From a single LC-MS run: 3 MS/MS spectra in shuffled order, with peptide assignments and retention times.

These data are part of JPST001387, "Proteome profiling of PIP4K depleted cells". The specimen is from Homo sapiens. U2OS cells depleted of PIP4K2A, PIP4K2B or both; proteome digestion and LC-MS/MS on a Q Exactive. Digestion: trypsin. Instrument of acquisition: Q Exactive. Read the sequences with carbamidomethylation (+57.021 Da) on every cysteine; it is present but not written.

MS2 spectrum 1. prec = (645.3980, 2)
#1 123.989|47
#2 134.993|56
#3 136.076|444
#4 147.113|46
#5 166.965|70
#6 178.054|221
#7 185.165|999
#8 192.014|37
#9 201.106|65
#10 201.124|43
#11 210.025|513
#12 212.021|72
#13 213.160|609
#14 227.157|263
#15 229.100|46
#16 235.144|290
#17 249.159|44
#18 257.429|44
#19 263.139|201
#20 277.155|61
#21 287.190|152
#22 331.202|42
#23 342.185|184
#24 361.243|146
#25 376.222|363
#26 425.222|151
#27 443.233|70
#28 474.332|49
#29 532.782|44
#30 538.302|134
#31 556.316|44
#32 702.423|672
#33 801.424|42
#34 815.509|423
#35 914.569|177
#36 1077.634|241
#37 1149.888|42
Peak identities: 147.113 y1 +K, 361.243 y3 +TI, 474.332 y4 +L, 702.423 y6 +PM, 815.509 y7 +L, 914.569 y8 +V, 1077.634 y9 +Y, 213.160 b2 +VI, 376.222 b3 +Y, 185.165 a2, 201.106 int PM-CO, 229.100 int PM, 235.144 int YV-CO, 249.159 int IY-CO, 263.139 int YV, 277.155 int IY, 342.185 int LPM, 443.233 int PMLT, 556.316 int PMLTI, 136.076 imm Y
Peptide call: VIYVLPMLTIK
How sure: 0.99
Next best: none
RT: 141.3 min

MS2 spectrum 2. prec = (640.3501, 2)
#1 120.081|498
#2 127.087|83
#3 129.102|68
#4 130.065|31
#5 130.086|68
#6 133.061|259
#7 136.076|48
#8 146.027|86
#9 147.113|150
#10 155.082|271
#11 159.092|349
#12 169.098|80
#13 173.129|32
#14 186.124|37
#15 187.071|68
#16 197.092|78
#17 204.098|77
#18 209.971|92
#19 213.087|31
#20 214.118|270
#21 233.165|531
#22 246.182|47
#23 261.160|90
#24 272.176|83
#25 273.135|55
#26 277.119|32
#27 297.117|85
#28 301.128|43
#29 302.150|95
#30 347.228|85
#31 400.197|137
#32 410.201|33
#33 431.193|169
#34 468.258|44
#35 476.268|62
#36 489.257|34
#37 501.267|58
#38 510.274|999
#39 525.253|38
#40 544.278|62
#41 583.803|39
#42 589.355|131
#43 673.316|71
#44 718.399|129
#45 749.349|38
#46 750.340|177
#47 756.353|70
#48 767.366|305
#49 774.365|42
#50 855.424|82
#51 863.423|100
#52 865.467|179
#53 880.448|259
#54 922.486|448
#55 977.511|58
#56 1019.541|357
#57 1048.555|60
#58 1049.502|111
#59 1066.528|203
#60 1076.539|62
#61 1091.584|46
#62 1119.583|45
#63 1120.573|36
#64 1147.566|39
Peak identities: 147.113 y1 +K, 246.182 y2 +V, 347.228 y3 +T, 476.268 y4 +E, 589.355 y5 +I, 718.399 y6 +E, 865.467 y7 +F, 922.486 y8 +G, 1019.541 y9 +P, 510.274 y9^2, 583.803 y10^2 +F, 261.160 b2 +LF, 129.102 y1-H2O, 130.086 y1-NH3, 501.267 y9-H2O^2, 233.165 a2, 127.087 int PG-CO, 155.082 int PG, 277.119 int FE, 302.150 int FPG, 431.193 int PGFE, 544.278 int PGFEI, 673.316 int PGFEIE, 120.081 imm F
Peptide call: LFPGFEIETVK
How sure: 0.99
Next best: none
RT: 113.7 min

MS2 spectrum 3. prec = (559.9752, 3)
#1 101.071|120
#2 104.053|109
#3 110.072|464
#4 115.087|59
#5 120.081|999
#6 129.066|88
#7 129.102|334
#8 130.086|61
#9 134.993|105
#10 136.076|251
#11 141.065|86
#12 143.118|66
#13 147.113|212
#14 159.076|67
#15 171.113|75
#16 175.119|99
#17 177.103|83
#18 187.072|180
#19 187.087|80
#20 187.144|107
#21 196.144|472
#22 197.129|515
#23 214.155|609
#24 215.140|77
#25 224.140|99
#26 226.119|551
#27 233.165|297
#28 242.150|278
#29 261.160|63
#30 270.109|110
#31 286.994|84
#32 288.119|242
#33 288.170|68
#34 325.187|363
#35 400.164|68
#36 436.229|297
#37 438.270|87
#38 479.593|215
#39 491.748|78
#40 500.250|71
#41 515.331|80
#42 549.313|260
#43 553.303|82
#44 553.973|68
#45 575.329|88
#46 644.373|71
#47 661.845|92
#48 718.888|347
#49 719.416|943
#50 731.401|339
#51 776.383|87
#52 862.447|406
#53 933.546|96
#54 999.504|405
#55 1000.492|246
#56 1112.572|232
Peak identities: 175.119 y1 +R, 515.331 y4 +LLN, 644.373 y5 +E, 731.401 y6 +S, 862.447 y7 +M, 999.504 y8 +H, 718.888 y12^2, 479.593 y12^3, 242.150 b2 +QL, 661.845 y11-NH3^2, 224.140 b2-H2O, 101.071 a1, 214.155 a2, 553.973 prec-H2O^3, 325.187 int PQV, 438.270 int LPQV, 575.329 int PQVLH, 104.053 imm M, 110.072 imm H
Peptide call: QLPQVLHMSELLNR
How sure: 0.99
Next best: none
RT: 99.4 min